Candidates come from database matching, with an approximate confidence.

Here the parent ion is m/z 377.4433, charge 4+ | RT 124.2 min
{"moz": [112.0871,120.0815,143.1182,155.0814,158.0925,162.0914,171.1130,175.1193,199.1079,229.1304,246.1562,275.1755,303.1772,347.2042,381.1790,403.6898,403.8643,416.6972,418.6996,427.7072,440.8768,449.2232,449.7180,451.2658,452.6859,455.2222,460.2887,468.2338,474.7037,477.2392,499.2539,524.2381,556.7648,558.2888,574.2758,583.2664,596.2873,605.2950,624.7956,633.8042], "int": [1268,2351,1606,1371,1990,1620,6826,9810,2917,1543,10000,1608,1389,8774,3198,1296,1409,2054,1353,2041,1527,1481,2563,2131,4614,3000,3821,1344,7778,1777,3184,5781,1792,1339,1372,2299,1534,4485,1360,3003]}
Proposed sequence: VPTPDVSVVDLTAR plus a calcium ion in place of two protons (+37.947 Da), site not determined
Match probability: 0.90
Neutral mass: 1505.744 Da
Matched peaks:
y_2+ 246.1562
y_1+ 175.1193
y_3+ 347.2042
int. PT-CO 171.1130
y_11++ 605.2950
y_4+ 460.2887
y_9++ 499.2539
int. PT 199.1079
y_8++ 449.7180
y_1-NH3+ 158.0925
y_10++ 556.7648
y_2-NH3+ 229.1304
y_11-H2O++ 596.2873
imm R-NH3 112.0871

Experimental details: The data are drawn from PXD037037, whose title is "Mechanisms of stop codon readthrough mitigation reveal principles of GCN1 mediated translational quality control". Organisms in this study: Caenorhabditis elegans and Homo sapiens. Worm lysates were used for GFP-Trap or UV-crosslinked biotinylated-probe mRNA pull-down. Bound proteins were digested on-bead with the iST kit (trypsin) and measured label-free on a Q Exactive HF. Protease for the digest: trypsin. The instrument was Q Exactive HF, and the fragmentation method was HCD.